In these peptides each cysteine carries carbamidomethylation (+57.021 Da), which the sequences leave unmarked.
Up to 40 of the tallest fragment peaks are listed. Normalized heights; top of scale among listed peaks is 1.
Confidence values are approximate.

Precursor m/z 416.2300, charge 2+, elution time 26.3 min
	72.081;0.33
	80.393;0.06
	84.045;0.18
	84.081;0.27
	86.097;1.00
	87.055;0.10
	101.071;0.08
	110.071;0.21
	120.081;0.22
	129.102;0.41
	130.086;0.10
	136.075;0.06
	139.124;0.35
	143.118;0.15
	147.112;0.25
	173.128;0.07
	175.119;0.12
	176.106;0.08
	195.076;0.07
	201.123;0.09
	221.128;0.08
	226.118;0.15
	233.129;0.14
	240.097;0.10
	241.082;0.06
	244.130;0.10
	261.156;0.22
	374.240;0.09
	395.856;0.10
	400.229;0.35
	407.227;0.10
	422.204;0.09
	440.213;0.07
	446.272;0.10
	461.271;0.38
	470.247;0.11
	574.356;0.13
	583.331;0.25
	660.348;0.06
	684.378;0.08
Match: QEISLNK (high)
Modifications: none
Theoretical neutral mass: 830.4498 Da
Mass error: -5.2 ppm
Share of listed intensity explained: 52%
Bond coverage: 5 of 6
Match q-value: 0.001
Stretches of unproven order: Q1-E2
Fragment matches:
Imm-E-H2O	84.05
Imm-K-NH3	84.08
Imm-L/I	86.10
Imm-N	87.06
a1	101.07
y1-H2O	129.10
y1-NH3	130.09
y1	147.11
b2-H2O	240.10
b2-NH3	241.08
y2-NH3	244.13
y2	261.16
y3	374.24
p-H2O++	407.23
b4-H2O	440.21
y4	461.27
y5	574.36

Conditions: Organism of origin: Schistosoma mansoni. The sample: material: esophageal fragment of adult worm; time: adult, 45 days after mouse infection. The digest was prepared with trypsin. Instrument = Q Exactive HF.